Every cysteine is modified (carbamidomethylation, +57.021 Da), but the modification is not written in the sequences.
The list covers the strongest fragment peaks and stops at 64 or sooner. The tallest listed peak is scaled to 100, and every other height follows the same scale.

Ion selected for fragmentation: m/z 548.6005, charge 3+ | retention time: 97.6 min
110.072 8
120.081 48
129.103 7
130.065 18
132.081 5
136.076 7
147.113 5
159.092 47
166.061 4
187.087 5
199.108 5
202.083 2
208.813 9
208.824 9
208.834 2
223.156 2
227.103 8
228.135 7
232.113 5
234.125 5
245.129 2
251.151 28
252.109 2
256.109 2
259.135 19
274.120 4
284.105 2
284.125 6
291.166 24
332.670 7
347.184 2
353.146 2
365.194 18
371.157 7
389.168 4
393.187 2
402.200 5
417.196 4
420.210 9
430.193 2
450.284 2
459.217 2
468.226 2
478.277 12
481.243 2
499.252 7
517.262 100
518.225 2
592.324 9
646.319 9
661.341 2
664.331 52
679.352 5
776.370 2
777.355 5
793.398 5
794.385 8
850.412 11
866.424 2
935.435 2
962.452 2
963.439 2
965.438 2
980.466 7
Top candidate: LHNLNSN[+0.9840]WFPEGSK (secure, 99%)
Molecular formula: C74H106N20O23
Calculated monoisotopic mass: 1642.7740 Da
Backbone bonds with an ion: 11 of 13
Observed mass: 1642.780 Da
Residues the ladder does not order: L1-H2, G12-S13
Fragment ions: 147.113 -> y(1), 291.166 -> y(3), 420.210 -> y(4), 517.262 -> y(5), 259.135 -> y(5)^2, 664.331 -> y(6), 332.670 -> y(6)^2, 850.412 -> y(7), 965.438 -> y(8), 251.151 -> b(2), 365.194 -> b(3), 478.277 -> b(4), 592.324 -> b(5), 679.352 -> b(6), 794.385 -> b(7), 980.466 -> b(8), 129.103 -> y(1)-18, 402.200 -> y(4)-18, 499.252 -> y(5)-18, 646.319 -> y(6)-18, 417.196 -> y(7)-17^2, 518.225 -> y(9)-17^2, 347.184 -> b(3)-18, 661.341 -> b(6)-18, 776.370 -> b(7)-18, 777.355 -> b(7)-17, 962.452 -> b(8)-18, 963.439 -> b(8)-17, 223.156 -> a(2), 450.284 -> a(4), 199.108 -> int(PE-28), 202.083 -> int(NS), 227.103 -> int(PE), 228.135 -> int(NL), 245.129 -> int(FP), 252.109 -> int(HN), 284.125 -> int(PEG), 371.157 -> int(PEGS), 430.193 -> int(LNSN[+0.9840]), 110.072 -> imm. H, 120.081 -> imm. F, 159.092 -> imm. W

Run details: Taxonomy: Homo sapiens. Experimental condition: material: stimulated saliva; extract: LysC and trypsin digest; method: nano-LC C18 reversed phase, Q Exactive HF, top12 DDA HCD. Digest: trypsin. These are HCD spectra.